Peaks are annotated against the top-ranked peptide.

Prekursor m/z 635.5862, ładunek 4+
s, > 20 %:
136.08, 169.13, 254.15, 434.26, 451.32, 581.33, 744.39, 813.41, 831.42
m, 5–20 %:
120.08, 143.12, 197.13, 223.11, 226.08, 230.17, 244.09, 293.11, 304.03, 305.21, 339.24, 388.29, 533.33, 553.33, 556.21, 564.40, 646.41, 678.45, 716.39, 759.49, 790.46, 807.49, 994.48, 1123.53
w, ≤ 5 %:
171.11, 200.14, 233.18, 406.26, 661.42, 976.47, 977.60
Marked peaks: F immonium = 120.08; Y immonium = 136.08; internal GI-28 = 143.12; internal PV-28 = 169.13; internal GI = 171.11; internal PV = 197.13; internal EN-18 = 226.08; internal EN = 244.09; internal PVG = 254.15; internal YE = 293.11; whole tag = 305.21; a1 = 406.26; b1 = 434.26; y1 = 451.32; a2 = 553.33; y2 = 564.40; b2 = 581.33; y3-17 = 661.42; y3 = 678.45; a3 = 716.39; b3 = 744.39; y4-17 = 790.46; y4 = 807.49; b4-18 = 813.41; b4 = 831.42; b5-18 = 976.47; y6 = 977.60; b5 = 994.48; b6 = 1123.53
Top hit: [+304.2071]-EFYSYENEPVGIENLK[+304.2071] (prob. 99%)
Modifications: a TMTpro tag on the N-terminus and a TMTpro tag on K16; Elemental formula: C104[13C]14H177N21[15N]4O36; Intensity explained: 85%; Cleavages seen: 11 of 15; Protein's organism: Rattus norvegicus; Neutral mass: 2538.316 Da; Order not shown by the fragments: N7-V10, G11-I12

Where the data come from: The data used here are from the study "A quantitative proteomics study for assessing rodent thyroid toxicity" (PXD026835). Sample species: Rattus norvegicus. Digestion: trypsin. MS instrument: Q Exactive HF | fragmentation: HCD.